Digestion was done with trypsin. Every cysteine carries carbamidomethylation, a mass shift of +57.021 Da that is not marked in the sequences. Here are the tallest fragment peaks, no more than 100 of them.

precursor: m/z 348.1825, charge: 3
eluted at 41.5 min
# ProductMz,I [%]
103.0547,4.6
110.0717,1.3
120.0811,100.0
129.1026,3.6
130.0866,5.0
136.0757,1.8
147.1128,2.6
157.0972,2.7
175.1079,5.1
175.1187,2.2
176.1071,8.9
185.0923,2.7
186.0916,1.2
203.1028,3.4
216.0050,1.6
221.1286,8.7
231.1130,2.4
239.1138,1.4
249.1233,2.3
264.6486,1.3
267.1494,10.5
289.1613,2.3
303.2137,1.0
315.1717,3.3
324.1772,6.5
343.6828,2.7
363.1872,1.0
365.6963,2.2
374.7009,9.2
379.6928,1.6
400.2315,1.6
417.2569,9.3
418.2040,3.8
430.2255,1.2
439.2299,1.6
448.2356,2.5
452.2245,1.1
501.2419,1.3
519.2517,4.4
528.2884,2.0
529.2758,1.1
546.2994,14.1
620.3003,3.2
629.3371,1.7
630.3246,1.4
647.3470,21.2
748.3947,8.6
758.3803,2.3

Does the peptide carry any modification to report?
No, nothing to report.

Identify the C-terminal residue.
Lysine (K).

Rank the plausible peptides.
FFTTENRK, very high, 99%

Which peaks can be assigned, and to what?
147.1128 = y1; 303.2137 = y2; 417.2569 = y3; 546.2994 = y4; 647.3470 = y5; 324.1772 = y5²⁺; 748.3947 = y6; 374.7009 = y6²⁺; 448.2356 = y7²⁺; 129.1026 = y1-H2O; 130.0866 = y1-NH3; 400.2315 = y3-NH3; 528.2884 = y4-H2O; 529.2758 = y4-NH3; 264.6486 = y4-H2O²⁺; 629.3371 = y5-H2O; 630.3246 = y5-NH3; 315.1717 = y5-H2O²⁺; 365.6963 = y6-H2O²⁺; 439.2299 = y7-H2O²⁺; 267.1494 = a2; 175.1079 = int TT-CO; 185.0923 = int TT-H2O; 203.1028 = int TT; 221.1286 = int FT-CO; 231.1130 = int FT-H2O; 249.1233 = int FT; 501.2419 = int TENR; 120.0811 = imm. F